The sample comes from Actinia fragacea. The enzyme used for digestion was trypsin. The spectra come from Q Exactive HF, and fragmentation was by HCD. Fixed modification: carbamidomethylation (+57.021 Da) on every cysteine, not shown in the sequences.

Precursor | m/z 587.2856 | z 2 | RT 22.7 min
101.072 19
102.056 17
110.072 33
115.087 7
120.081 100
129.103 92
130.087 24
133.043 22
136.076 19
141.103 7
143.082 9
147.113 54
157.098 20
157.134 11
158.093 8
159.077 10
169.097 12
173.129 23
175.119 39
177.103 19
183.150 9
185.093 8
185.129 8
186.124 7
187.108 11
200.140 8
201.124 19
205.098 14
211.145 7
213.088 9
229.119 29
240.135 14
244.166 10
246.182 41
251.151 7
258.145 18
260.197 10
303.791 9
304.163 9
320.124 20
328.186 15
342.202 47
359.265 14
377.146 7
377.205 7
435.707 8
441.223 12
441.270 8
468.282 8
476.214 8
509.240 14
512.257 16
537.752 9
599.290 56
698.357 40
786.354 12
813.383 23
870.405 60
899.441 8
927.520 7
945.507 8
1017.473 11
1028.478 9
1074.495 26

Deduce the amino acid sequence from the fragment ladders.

Precursor m/z 587.2856, charge 2+, neutral mass 1172.557 Da.

The y ions, taken from the C-terminus, build up from water plus a proton (19.018):
y1 175.119: +156.101 = R
y3 441.223: +266.104 = possibly E + H
y4 512.257: +71.034 = A
y5 599.290: +87.033 = S
y6 698.357: +99.067 = V
y7 813.383: +115.026 = D
y9 1017.473: +204.090 = possibly F + G
y10 1074.495: +57.022 = G
Gap between the last y ion and the whole peptide (MH+): 99.07 = V

The b series goes from the N-terminus, and its starting value is a proton (1.007):
b ion 157.098: +156.091 = possibly R, or G + V
b ion 304.163: +147.065 = F
b ion 476.214: +172.051 = possibly D + G
b ion 870.405: +394.191 = a gap (residues unknown)
Step from the last b ion to MH+ less water: 285.15 = possibly E + R, or V + W

Joining the ladders at b 304.163 and y 813.383: 57.03 = G
Joining the ladders at b 870.405 and y 441.223: 137.06 = H
Joining the ladders at b 870.405 and y 175.119: 129.05 = E

Result: VGFGDVSAHER, 1172.557 Da (calculated).

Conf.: confident
Ion assignments:
- imm. F, 120.08
- a2, 129.10
- b9, 870.41
- y5, 599.29
- y6, 698.36
- y1, 175.12
- imm. H, 110.07
- y10, 1074.50
- y7, 813.38
- b2, 157.10
- internal-FGD, 320.12
- internal-GF-CO, 177.10
- internal-VSA, 258.15
- imm. E, 102.06
- y4, 512.26
- internal-GF, 205.10
- y9^2, 509.24
- internal-VSA-H2O, 240.14
- y3, 441.22
- internal-VS-H2O, 169.10
- y9, 1017.47
- internal-VS, 187.11
- internal-SA, 159.08
- y10^2, 537.75
- b3, 304.16
- b9^2, 435.71
- b5, 476.21
- y1-NH3, 158.09
- internal-GFGD, 377.15